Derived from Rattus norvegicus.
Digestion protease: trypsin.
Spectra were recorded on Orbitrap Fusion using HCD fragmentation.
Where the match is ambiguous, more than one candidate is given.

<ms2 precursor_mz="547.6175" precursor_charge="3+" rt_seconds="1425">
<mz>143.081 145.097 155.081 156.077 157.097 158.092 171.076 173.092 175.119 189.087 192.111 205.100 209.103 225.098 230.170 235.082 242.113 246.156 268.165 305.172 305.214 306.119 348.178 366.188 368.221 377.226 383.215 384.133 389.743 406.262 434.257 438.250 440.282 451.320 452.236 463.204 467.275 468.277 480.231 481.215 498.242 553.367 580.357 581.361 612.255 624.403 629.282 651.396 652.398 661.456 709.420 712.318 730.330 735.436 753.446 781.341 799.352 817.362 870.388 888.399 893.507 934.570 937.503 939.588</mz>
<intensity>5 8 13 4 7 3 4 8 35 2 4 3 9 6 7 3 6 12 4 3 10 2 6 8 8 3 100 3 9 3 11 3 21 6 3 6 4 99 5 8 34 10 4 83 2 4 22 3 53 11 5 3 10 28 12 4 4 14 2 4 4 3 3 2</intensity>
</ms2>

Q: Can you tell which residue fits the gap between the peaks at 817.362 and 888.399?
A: The spacing comes out at 71.037. That corresponds to alanine (A), residue mass 71.037.

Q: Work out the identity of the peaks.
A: 383.215 is y3; 468.277 is b1; 581.361 is b2; 652.398 is b3; 175.119 is y1; 498.242 is y4; 735.436 is b4-H2O; 629.282 is y5; 440.282 is a1; 817.362 is y7; 155.081 is int(AT-H2O); 246.156 is y2; 753.446 is b4; 730.330 is y6; 305.214 is cleaved tag; 553.367 is a2; 209.103 is int(HA); 145.097 is int(AT-CO); 366.188 is y3-NH3; 481.215 is y4-NH3; 173.092 is int(AT); 480.231 is y4-H2O; 624.403 is a3; 888.399 is y8; 171.076 is int(ST-H2O); 799.352 is y7-H2O; 893.507 is b6-H2O; 192.111 is y3 2+; 158.092 is y1-NH3; 384.133 is int(MDH); 712.318 is y6-H2O; 612.255 is y5-NH3; 189.087 is int(ST); 870.388 is y8-H2O

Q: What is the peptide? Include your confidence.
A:
1. [TMTpro]-YLATASTMDHAR (99%)

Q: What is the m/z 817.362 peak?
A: m/z 817.362 = y7; the last 7 residues (STMDHAR), charge 1+.